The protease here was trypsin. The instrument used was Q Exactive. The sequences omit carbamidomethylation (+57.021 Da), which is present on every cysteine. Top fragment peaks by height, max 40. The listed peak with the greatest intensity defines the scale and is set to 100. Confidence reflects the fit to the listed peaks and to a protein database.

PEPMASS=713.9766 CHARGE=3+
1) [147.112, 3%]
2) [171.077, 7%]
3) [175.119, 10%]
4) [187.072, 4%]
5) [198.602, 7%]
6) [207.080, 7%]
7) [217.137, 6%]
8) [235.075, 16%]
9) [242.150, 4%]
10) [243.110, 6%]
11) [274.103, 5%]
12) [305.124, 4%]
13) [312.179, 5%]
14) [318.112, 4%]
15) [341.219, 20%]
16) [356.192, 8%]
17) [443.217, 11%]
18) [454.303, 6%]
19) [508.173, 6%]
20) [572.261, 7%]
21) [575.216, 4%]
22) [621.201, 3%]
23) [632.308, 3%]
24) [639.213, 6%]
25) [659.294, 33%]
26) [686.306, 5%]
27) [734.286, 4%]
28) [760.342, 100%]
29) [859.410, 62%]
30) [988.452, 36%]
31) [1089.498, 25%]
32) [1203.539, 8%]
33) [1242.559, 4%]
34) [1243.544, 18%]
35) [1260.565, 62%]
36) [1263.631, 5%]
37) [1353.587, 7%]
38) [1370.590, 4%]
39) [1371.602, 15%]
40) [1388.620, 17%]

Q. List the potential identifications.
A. M[Oxidation]SSGEMLQGNTEVTSEMHR
Chance of being right: 0.99
Not ruled out: none in contention

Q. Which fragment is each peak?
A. 175.119 = y1; 312.179 = y2; 443.217 = y3; 572.261 = y4; 659.294 = y5; 760.342 = y6; 859.410 = y7; 988.452 = y8; 1089.498 = y9; 1203.539 = y10; 1260.565 = y11; 1388.620 = y12; 235.075 = b2; 508.173 = b5; 639.213 = b6; 1242.559 = y11-H2O; 1243.544 = y11-NH3; 1371.602 = y12-NH3; 686.306 = y12-NH3++; 171.077 = b2-CH4SO; 575.216 = b6-CH4SO; 621.201 = b6-H2O; 734.286 = b7-H2O; 207.080 = a2; 187.072 = GE internal; 242.150 = LQ internal; 274.103 = SGE internal; 318.112 = GEM internal

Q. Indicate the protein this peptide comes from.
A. Methyl-accepting chemotaxis protein (FUT82_16140, A0A0B7GWI5, Treponema phagedenis), residues 545 to 563.

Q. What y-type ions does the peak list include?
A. y1, y2, y3, y4, y5, y6, y7, y8, y9, y10, y11 and y12.

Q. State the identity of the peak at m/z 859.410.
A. At m/z 859.410: y7, corresponding to the last 7 residues (VTSEMHR), charge 1+.

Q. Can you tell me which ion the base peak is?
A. The ion at m/z 760.342 is y6, corresponding to the last 6 residues (TSEMHR), charge 1+.